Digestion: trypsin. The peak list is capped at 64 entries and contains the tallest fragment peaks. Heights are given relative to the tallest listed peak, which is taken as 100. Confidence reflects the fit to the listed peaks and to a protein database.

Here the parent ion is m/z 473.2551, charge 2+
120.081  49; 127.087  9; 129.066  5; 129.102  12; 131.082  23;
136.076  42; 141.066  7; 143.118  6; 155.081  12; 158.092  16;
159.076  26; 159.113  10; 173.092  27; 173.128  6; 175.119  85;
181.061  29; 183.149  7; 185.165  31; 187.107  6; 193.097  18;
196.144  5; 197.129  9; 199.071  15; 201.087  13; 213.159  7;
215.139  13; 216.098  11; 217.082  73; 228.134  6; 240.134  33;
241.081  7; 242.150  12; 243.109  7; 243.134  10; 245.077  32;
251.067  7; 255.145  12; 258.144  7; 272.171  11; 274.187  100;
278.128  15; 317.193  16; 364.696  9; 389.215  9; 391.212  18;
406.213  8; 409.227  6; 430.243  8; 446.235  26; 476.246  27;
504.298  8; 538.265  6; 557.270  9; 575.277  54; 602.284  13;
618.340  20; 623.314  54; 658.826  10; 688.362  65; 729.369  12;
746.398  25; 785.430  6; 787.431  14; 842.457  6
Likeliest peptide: ASVLEEAAR (near certain, 99%)
Theoretical neutral mass: 944.4927 Da; Precursor error: +3.1 ppm; Share of listed intensity explained: 30%; Backbone bonds with an ion: 6 of 8; Species: Salpingoeca rosetta; Observed mass: 944.496 Da
Peak annotations: a2 (131.08) | b2-H2O (141.07) | y1-NH3 (158.09) | b2 (159.08) | y1 (175.12) | b3-H2O (240.13) | b3 (258.14) | y3 (317.19) | y4 (446.24) | y5-H2O (557.27) | y5 (575.28) | y6 (688.36) | y7 (787.43)